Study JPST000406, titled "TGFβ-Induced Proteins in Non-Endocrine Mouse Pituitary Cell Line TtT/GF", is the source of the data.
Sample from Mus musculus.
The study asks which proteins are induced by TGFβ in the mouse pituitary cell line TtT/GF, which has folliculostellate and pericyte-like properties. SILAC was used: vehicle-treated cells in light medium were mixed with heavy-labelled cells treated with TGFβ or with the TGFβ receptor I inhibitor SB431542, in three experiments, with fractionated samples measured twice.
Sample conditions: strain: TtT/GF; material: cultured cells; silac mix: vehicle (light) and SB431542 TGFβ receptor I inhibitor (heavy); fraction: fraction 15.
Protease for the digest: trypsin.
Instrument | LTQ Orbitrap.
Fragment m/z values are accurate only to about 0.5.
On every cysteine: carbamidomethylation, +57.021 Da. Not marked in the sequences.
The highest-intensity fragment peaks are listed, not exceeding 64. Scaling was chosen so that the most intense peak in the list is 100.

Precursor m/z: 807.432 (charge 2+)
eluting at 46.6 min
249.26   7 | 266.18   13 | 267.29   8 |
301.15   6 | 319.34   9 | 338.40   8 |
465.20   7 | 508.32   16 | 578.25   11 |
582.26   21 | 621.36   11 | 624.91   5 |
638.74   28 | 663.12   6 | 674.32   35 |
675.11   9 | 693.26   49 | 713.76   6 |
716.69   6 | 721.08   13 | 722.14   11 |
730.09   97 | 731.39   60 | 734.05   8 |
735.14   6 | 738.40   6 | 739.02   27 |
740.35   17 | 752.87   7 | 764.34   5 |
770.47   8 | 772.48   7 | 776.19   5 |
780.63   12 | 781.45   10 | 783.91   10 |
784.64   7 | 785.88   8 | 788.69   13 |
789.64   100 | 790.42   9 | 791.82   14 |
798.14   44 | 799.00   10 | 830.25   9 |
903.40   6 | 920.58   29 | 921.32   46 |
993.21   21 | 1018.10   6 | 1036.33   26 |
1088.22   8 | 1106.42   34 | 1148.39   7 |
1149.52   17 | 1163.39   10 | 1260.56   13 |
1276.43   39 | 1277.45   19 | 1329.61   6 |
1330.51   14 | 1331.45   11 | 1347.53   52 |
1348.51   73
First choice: HQAQIDHYLGLANK(+6.02)
Confidence: 99%
Modifications: a heavy SILAC label on K14 | Chemical formula: C65[13C]6H110N22O21 | Calculated monoisotopic mass: 1612.8417 Da | Matched intensity: 57% | Protein's organism: Mus musculus | Observed mass: 1612.849 Da | Order not fixed by the main ion series: A3-Q4
Ions assigned:
249.26   7 = unknown | 266.18   13 = b2 | 267.29   8 = unknown |
301.15   6 = unknown | 319.34   9 = unknown | 338.40   8 = unknown |
465.20   7 = b4 | 508.32   16 = y5 | 578.25   11 = b5 |
582.26   21 = b10^2+ | 621.36   11 = y6 | 624.91   5 = unknown |
638.74   28 = b11^2+ | 663.12   6 = unknown | 674.32   35 = b12^2+ |
675.11   9 = unknown | 693.26   49 = b6 | 713.76   6 = unknown |
716.69   6 = unknown | 721.08   13 = unknown | 722.14   11 = unknown |
730.09   97 = unknown | 731.39   60 = b13^2+ | 734.05   8 = unknown |
735.14   6 = unknown | 738.40   6 = unknown | 739.02   27 = y13^2+ |
740.35   17 = unknown | 752.87   7 = unknown | 764.34   5 = unknown |
770.47   8 = unknown | 772.48   7 = unknown | 776.19   5 = unknown |
780.63   12 = unknown | 781.45   10 = unknown | 783.91   10 = unknown |
784.64   7 = unknown | 785.88   8 = unknown | 788.69   13 = unknown |
789.64   100 = unknown | 790.42   9 = unknown | 791.82   14 = unknown |
798.14   44 = prec-18^2+ | 799.00   10 = unknown | 830.25   9 = b7 |
903.40   6 = y8-18 | 920.58   29 = unknown | 921.32   46 = y8 |
993.21   21 = b8 | 1018.10   6 = unknown | 1036.33   26 = y9 |
1088.22   8 = b9-18 | 1106.42   34 = b9 | 1148.39   7 = unknown |
1149.52   17 = y10 | 1163.39   10 = b10 | 1260.56   13 = y11-17 |
1276.43   39 = b11 | 1277.45   19 = unknown | 1329.61   6 = b12-18 |
1330.51   14 = b12-17 or y12-18 | 1331.45   11 = unknown | 1347.53   52 = b12 |
1348.51   73 = y12